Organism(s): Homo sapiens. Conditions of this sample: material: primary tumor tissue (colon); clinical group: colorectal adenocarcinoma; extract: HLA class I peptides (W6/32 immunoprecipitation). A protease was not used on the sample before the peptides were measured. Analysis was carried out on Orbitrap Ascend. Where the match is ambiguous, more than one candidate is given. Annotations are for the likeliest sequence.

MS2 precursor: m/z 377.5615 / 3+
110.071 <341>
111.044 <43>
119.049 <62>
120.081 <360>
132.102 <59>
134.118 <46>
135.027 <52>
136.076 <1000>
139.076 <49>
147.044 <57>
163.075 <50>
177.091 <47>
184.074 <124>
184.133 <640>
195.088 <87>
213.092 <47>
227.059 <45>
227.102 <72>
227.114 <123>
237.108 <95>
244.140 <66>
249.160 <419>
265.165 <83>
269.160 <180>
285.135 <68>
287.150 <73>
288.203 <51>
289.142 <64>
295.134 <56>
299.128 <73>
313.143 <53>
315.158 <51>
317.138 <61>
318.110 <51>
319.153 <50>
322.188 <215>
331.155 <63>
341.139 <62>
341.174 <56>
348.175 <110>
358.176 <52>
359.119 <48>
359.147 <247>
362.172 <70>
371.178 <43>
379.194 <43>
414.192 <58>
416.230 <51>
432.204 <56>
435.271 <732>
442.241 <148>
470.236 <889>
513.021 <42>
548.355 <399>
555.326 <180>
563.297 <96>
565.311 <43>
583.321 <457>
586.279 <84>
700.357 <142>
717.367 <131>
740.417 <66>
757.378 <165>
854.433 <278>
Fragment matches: y_1 +L at 132.102, y_2 +R at 288.203, y_3 +F at 435.271, y_4 +I at 548.355, b_2 +SR at 244.140, b_4 +PE at 470.236, b_5 +L at 583.321, b_2-NH3 at 227.114, b_5-H2O at 565.311, a_4 at 442.241, a_5 at 555.326, immonium F at 120.081
Likeliest peptide: SRPELIFRL
Reliability: very high
Modifications: none
Formula: C52H87N15O13
Error: +1.7 ppm
Intensity explained: 36%
Protein match: Autophagy-related protein 2 homolog B (ATG2B, Q96BY7)
Precursor neutral mass: 1129.663 Da
Order not shown by the fragments: S1-R2, P3-E4
Probably mixed in: YLPGHFFHL, 3+, precursor 377.53. Ions: y_2 at 269.160, y_3 at 416.230, y_4 at 563.297, y_5 at 700.357, y_6 at 757.378, y_7 at 854.433